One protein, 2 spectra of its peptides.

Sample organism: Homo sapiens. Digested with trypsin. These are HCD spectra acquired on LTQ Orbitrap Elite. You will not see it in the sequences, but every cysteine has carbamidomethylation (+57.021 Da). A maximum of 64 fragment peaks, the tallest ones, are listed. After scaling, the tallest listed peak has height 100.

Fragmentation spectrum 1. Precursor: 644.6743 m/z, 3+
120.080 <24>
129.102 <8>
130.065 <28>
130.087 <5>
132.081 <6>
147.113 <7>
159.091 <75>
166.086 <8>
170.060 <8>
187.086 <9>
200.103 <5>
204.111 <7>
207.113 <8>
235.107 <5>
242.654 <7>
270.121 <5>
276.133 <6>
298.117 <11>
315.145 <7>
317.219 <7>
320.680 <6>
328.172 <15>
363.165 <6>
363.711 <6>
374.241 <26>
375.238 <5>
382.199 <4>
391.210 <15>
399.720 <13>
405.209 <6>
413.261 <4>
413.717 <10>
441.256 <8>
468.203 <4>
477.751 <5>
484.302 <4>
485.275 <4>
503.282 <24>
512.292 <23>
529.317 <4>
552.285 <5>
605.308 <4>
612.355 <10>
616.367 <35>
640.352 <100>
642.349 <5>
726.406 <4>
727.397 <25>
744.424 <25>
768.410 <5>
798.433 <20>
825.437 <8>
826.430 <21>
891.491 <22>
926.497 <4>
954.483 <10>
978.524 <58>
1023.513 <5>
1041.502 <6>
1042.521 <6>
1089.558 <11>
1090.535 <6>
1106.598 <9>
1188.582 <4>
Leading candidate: GNRIAQWQSFQLEGGLK
Estimated confidence: 99%
Alternatives: nothing close
Explained peaks: 120.080 imm(F), 129.102 y1-H2O, 130.087 y1-NH3, 147.113 y1, 159.091 imm(W), 200.103 internal AQ, 207.113 internal SF-CO, 235.107 internal SF, 276.133 internal FQ, 315.145 internal QW, 317.219 y3, 320.680 b6++, 328.172 b3, 363.165 internal QSF, 363.711 y7-H2O++, 374.241 y4, 405.209 b7-NH3++, 413.261 a4, 413.717 b7++, 441.256 b4, 477.751 b8++, 485.275 y5-H2O, 503.282 y5, 512.292 b5, 612.355 a6, 616.367 y6, 640.352 b6, 726.406 y7-H2O, 727.397 y7-NH3, 744.424 y7, 798.433 a7, 826.430 b7, 891.491 y8, 926.497 a8, 954.483 b8, 978.524 y9, 1023.513 b9-H2O, 1089.558 y10-NH3, 1188.582 b10

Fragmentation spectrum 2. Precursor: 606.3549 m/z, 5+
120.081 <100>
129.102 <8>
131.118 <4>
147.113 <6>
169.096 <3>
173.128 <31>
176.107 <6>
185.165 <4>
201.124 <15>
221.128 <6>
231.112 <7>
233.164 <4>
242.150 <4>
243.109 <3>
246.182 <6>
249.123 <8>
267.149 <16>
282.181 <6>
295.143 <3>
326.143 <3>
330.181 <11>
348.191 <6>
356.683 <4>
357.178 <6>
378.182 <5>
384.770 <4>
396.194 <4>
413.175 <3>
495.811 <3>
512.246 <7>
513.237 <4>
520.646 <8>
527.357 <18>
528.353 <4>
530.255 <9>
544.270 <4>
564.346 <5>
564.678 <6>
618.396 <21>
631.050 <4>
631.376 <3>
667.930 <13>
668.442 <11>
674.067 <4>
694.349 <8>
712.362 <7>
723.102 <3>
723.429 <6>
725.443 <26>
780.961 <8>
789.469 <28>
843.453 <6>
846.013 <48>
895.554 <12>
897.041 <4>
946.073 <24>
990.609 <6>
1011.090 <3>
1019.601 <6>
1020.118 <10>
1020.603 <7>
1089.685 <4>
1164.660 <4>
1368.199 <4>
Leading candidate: VSNQTLSLFFTVLQDVPVRDLKPAIVK
Estimated confidence: 99%
Alternatives: nothing close
Explained peaks: 120.081 imm(F), 129.102 y1-H2O, 147.113 y1, 169.096 b2-H2O, 173.128 internal LS-CO, 201.124 internal LS, 221.128 internal FT-CO, 231.112 internal FT-H2O, 242.150 internal LQ, 243.109 internal NQ, 246.182 y2, 249.123 internal FT, 267.149 internal FF-CO, 282.181 internal PAI, 295.143 internal FF, 330.181 internal SLF-H2O, 348.191 internal SLF, 357.178 internal LQD, 378.182 internal FFT-H2O, 384.770 y7++, 396.194 internal FFT, 512.246 b5-H2O, 513.237 b5-NH3, 527.357 y5, 530.255 b5, 564.346 y15+++, 564.678 y15+++ 13C, 618.396 y11++, 631.050 y17+++, 667.930 y12++, 712.362 b7-H2O, 725.443 y13++, 780.961 y14-NH3++, 789.469 y14++, 843.453 b8, 846.013 y15++, 895.554 y16++, 946.073 y17++, 1011.090 y18-NH3++, 1019.601 y18++

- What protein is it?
  Alpha-2-macroglobulin (A2M, P01023).

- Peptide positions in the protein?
  GNRIAQWQSFQLEGGLK (172-188), VSNQTLSLFFTVLQDVPVRDLKPAIVK (1422-1448).

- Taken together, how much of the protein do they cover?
  Covered residues: 44/1474 (3%).